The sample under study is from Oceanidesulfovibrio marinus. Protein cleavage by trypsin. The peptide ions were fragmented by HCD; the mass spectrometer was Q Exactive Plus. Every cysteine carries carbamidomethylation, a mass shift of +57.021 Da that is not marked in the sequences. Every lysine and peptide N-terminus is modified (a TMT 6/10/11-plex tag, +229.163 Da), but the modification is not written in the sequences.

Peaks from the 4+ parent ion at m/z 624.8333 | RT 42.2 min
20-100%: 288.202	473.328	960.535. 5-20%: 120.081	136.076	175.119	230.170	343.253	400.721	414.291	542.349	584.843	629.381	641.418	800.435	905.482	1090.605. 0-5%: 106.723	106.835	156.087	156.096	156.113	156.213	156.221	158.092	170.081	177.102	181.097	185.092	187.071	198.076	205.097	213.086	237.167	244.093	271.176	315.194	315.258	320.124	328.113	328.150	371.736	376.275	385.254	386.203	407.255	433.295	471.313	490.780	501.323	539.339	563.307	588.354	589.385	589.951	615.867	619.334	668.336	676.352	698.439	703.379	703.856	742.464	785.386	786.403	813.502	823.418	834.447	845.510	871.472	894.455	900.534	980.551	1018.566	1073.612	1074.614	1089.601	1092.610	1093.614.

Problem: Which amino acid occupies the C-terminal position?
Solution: K, that is, lysine.

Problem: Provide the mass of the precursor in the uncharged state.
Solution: 2495.304 Da = 4 × (m/z − 1.00728).

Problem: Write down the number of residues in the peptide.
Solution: A total of 20 residues.

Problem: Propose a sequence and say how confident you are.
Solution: ITGQLASGEGFATYAPDDPK (0.99)

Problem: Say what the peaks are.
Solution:
- imm(F), 120.081
- imm(Y), 136.076
- tag ion, 230.170
- y2^2, 237.167
- int GEG, 244.093
- a1, 315.258
- int PDD, 328.113
- b1, 343.253
- y1, 376.275
- y5^2, 400.721
- y2, 473.328
- b3, 501.323
- y3, 588.354
- b4, 629.381
- y10-H2O^2, 668.336
- y4, 703.379
- b5, 742.464
- y5, 800.435
- b6, 813.502
- y6, 871.472
- b7, 900.534

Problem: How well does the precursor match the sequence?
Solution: We calculate m/z 624.8310, so the error is +3.7 ppm.

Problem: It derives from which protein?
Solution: ATP-dependent zinc metalloprotease FtsH (ftsH, A0ABX6NET4), residues 59 to 78.

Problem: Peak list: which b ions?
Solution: b1, b3, b4, b5, b6 and b7.